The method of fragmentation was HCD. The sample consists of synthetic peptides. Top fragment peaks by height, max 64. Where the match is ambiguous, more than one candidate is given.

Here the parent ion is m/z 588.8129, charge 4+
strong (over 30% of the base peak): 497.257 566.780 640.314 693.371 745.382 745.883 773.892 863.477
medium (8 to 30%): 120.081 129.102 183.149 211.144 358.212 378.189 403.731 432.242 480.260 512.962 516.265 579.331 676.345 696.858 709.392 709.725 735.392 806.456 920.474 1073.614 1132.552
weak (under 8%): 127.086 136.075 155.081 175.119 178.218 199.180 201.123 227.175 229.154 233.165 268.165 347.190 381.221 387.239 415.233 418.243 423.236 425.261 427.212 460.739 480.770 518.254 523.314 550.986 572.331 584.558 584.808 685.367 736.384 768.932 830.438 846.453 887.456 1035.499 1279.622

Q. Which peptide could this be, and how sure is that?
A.
* KFGFVNLGPIFPDGQYFHLR | 99%

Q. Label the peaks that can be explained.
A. y1+ at 175.119; y3+ at 425.261; y4+ at 572.331; y5+ at 735.392; y7+ at 920.474; y7++ at 460.739; y8+ at 1035.499; y8++ at 518.254; y9+ at 1132.552; y9++ at 566.780; y9+++ at 378.189; y10+ at 1279.622; y10++ at 640.314; y10+++ at 427.212; y11++ at 696.858; y12+++ at 497.257; y13++ at 773.892; y13+++ at 516.265; y14++ at 830.438; y15++ at 887.456; b4+ at 480.260; b5+ at 579.331; b6+ at 693.371; b6++ at 347.190; b7+ at 806.456; b7++ at 403.731; b8+ at 863.477; b8++ at 432.242; b9++ at 480.770; b10+ at 1073.614; b6-NH3+ at 676.345; b8-NH3+ at 846.453; b8-H2O++ at 423.236; b14-H2O++ at 736.384; precursor-NH3++++ at 584.558; internal GP-CO at 127.086; internal GP at 155.081; internal PI-CO at 183.149; internal PI at 211.144; internal LGP at 268.165; internal PIF at 358.212; internal GPIF at 415.233; F immonium at 120.081; Y immonium at 136.075; precursor-NH3++++ isotope at 584.808

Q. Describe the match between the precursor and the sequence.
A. Theoretical m/z 588.8127; mass error +0.4 ppm.